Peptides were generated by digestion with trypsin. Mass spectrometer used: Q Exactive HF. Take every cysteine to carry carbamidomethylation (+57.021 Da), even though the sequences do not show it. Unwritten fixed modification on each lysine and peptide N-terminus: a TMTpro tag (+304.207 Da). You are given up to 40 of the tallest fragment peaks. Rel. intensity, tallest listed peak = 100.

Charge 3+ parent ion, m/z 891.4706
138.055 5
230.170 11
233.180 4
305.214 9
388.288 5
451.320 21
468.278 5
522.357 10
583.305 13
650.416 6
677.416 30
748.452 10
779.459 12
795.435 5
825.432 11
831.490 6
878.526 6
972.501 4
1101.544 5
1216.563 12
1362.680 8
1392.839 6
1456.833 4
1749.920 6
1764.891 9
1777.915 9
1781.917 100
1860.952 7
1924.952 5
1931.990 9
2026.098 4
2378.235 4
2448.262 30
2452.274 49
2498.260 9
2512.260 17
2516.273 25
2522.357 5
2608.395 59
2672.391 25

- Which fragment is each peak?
  y1 +K: 451.320
y3 +PE: 677.416
y4 +A: 748.452
y7 +KEM(+15.99): 1456.833
b1 +Y: 468.278
b2 +D: 583.305
b4 +IE: 825.432
b5 +F: 972.501
b6 +E: 1101.544
b7 +D: 1216.563
b9 +KE: 1777.915
b10 +M(+15.99): 1924.952
y5-CH4SO: 831.490
y7-CH4SO: 1392.839
y12-CH4SO: 2026.098
b10-CH4SO: 1860.952
b11-CH4SO: 1931.990
a9: 1749.920
precursor: 2672.391
whole tag: 305.214

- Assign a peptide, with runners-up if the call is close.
  YDIEFEDKEM(+15.99)APEK (prob. 0.99)

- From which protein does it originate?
  Neural cell adhesion molecule L1 (L1cam, Q05695), residues 647 to 660; the same sequence is also encoded elsewhere (other genes: 1).

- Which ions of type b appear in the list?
  b1, b2, b4, b5, b6, b7, b9 and b10.